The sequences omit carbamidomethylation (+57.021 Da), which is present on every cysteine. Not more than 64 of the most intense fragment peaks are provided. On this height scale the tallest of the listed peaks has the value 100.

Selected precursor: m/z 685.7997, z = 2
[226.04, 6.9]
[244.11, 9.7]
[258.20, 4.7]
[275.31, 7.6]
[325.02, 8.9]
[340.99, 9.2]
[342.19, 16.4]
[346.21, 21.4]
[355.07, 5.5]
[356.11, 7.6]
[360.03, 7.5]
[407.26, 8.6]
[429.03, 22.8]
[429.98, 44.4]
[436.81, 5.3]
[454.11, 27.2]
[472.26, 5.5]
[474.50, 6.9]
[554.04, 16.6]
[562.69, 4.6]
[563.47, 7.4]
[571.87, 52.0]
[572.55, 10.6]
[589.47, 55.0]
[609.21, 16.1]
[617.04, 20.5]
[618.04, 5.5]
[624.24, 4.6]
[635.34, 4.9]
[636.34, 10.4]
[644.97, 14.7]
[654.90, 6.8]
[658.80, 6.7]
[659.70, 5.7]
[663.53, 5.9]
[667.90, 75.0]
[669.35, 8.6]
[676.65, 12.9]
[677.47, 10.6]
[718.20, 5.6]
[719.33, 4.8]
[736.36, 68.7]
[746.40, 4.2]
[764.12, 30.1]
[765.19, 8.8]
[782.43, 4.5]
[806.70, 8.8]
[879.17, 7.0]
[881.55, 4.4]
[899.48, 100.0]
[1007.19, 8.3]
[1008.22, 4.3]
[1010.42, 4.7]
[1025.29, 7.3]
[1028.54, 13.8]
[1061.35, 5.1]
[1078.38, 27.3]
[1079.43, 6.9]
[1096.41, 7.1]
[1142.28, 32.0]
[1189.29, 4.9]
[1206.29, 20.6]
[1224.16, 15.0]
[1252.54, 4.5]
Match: EVNEYM(+15.99)DQAQK, near certain
Calculated monoisotopic mass: 1369.5820 Da; Precursor error: +2.1 ppm; Bond coverage: 8 of 10; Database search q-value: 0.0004; Neutral mass: 1369.585 Da; Stretches of unproven order: E1-V2, Q10-K11
Fragment ions:
- y(2)-17, 258.20
- y(2), 275.31
- b(3)-18, 325.02
- y(3), 346.21
- b(4)-18, 454.11
- b(4), 472.26
- y(4), 474.50
- y(9)^2, 571.87
- y(5), 589.47
- b(5), 635.34
- precursor-18^2, 676.65
- y(6)-18, 718.20
- y(6), 736.36
- b(6), 782.43
- y(7)-18, 881.55
- y(7), 899.48
- y(8)-18, 1010.42
- b(8), 1025.29
- y(8), 1028.54
- b(9)-18, 1078.38
- b(9), 1096.41
- y(9), 1142.28

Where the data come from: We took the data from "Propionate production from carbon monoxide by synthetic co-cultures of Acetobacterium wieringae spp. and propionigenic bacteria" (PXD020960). Species listed for the study: Acetobacterium wieringae and Anaerotignum neopropionicum DSM 3847. Sample details: strain: Acetobacterium wieringae strain JM + Anaerotignum neopropionicum DSM 3847; material: cell pellet; treatment: carbon monoxide with 20 mM acetate; medium: basal medium with 1 mM formate, 0.1 g/L yeast extract, 20 mM acetate, CO/N2/CO2 (50:30:20) headspace; time: day 4; extract: SDS lysate, in-gel trypsin digest; fraction: gel slice 2. The protease here was trypsin. The instrument was LTQ Orbitrap, and the fragmentation method was CID. Fragments were measured at unit resolution, so match them within 0.5 m/z.